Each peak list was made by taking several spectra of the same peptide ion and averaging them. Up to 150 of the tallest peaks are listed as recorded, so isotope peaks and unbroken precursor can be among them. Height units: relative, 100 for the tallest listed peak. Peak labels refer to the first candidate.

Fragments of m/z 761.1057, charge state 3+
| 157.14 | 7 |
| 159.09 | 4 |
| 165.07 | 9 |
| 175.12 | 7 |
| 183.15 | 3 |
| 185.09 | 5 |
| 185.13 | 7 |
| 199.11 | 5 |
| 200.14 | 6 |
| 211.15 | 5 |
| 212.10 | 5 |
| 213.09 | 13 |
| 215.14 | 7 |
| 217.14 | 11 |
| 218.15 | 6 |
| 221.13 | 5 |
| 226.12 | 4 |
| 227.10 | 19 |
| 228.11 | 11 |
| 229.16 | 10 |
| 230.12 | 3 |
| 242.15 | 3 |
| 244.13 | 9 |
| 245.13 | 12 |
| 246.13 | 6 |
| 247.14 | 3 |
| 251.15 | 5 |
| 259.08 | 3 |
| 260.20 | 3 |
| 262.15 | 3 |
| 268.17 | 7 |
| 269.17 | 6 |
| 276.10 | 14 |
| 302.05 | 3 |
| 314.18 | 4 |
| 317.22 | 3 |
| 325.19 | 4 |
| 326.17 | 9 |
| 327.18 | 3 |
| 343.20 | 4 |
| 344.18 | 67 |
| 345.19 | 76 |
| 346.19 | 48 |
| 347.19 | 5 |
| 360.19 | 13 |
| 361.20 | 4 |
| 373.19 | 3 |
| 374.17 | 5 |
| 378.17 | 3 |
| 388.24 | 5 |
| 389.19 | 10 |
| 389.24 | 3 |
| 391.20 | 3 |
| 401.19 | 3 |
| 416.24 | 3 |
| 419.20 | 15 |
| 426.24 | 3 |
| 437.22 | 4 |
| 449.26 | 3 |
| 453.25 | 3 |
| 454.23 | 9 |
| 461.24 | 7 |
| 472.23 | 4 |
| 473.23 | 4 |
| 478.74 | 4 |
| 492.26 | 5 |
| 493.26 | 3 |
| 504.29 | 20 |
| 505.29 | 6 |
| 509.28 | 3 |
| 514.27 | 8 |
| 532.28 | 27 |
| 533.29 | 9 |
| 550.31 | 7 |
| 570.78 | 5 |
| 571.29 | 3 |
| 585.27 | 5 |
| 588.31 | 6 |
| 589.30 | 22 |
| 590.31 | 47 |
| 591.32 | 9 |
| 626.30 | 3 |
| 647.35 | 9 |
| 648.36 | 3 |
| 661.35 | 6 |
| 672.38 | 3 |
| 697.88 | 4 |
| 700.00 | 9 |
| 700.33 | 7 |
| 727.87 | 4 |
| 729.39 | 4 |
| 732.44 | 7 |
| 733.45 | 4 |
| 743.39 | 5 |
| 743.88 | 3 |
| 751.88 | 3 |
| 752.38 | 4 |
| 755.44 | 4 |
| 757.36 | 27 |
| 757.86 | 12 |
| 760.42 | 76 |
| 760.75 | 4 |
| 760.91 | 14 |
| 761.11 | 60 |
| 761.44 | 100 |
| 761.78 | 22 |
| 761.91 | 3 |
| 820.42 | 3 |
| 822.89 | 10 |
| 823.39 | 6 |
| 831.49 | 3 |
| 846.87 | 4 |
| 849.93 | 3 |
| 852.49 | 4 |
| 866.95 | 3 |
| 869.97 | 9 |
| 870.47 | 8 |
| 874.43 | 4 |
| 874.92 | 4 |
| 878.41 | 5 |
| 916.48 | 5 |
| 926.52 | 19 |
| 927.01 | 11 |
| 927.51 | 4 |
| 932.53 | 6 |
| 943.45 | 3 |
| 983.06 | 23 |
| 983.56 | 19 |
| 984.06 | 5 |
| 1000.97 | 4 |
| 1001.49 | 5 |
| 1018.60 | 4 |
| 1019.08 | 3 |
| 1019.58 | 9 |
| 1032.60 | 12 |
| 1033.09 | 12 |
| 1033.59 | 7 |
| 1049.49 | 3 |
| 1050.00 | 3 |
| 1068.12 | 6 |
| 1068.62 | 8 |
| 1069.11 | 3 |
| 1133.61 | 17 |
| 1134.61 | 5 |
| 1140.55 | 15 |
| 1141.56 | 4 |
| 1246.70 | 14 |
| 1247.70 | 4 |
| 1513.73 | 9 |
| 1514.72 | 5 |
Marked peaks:
200.14: y(2)-H2O
218.15: y(2)
317.22: y(3)
697.88: b(11) 2+
755.44: precursor-NH3 3+
761.11: precursor 3+
761.44: precursor 3+ iso1
761.78: precursor 3+ iso2
820.42: b(14) 2+
831.49: y(15)-H2O 2+
869.97: b(15) 2+
870.47: b(15) 2+ iso1
926.52: b(16) 2+
927.01: b(16) 2+ iso1
927.51: b(16) 2+ iso2
983.06: b(17) 2+
983.56: b(17) 2+ iso1
984.06: b(17) 2+ iso2
1032.60: b(18) 2+
1033.09: b(18) 2+ iso1
1033.59: b(18) 2+ iso2
1068.12: b(19) 2+
1068.62: b(19) 2+ iso1
1069.11: b(19) 2+ iso2
Peptide candidates: {"FLELVHRLDRDTSGVLLVAK": "90%"}
PTMs: none | Chemical formula: C103H173N29O29 | Matched intensity: 24% | Bonds covered: 7 of 19 | Organism: Escherichia coli

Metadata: The sample is from Escherichia coli. These are HCD spectra.